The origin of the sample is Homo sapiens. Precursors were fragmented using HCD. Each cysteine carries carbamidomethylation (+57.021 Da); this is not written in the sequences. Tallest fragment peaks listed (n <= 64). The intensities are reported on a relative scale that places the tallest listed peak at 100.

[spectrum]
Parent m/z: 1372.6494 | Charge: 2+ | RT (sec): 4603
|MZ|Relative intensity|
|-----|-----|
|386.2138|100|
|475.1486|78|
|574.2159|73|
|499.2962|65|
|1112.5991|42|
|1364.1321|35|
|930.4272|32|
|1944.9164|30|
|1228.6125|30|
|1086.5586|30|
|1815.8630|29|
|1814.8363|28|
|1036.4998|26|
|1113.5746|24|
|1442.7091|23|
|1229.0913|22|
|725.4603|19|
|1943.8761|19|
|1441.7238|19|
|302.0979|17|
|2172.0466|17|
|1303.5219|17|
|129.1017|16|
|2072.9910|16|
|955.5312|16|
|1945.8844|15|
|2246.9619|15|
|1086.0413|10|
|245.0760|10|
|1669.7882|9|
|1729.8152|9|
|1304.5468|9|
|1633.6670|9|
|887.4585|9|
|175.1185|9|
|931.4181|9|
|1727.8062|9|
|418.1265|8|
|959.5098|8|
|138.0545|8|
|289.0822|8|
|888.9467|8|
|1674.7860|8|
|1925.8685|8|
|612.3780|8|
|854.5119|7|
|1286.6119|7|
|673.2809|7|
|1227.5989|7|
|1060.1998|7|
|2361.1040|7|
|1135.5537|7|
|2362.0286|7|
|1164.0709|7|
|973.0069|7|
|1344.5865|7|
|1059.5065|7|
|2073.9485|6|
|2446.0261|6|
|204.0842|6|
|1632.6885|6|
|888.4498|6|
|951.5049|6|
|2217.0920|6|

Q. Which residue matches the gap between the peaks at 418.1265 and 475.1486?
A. Gap of 57.0221 observed, consistent with residue mass 57.0215 for glycine (G).

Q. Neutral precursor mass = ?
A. By the relation M = (m/z − 1.00728) × 2, M is 2743.284 Da.

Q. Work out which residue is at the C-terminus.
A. Residue: arginine (R).

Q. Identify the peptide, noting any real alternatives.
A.
1. [Acetyl]-MDEGVVKESGNDTIDEEELILPNR, probability 99%

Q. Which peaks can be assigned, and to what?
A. 175.1185 (y1); 245.0760 (int DE); 289.0822 (b2); 302.0979 (int DEG); 386.2138 (y3); 418.1265 (b3); 475.1486 (b4); 499.2962 (y4); 574.2159 (b5); 612.3780 (y5); 673.2809 (b6); 725.4603 (y6); 854.5119 (y7); 930.4272 (b8); 1036.4998 (y18++); 1086.0413 (y19++); 1112.5991 (y9); 1164.0709 (y21++); 1227.5989 (y10); 1228.6125 (y22++); 1303.5219 (b12); 1364.1321 (p-NH3++); 1632.6885 (b15)

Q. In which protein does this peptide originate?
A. PHD finger protein 3 (PHF3, Q92576), residues 89 to 112.

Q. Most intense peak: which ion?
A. The signal at m/z 386.2138 corresponds to y3, namely the last 3 residues (PNR), charge 1+.

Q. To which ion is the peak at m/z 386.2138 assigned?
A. The signal at m/z 386.2138 corresponds to y3, namely the last 3 residues (PNR), charge 1+.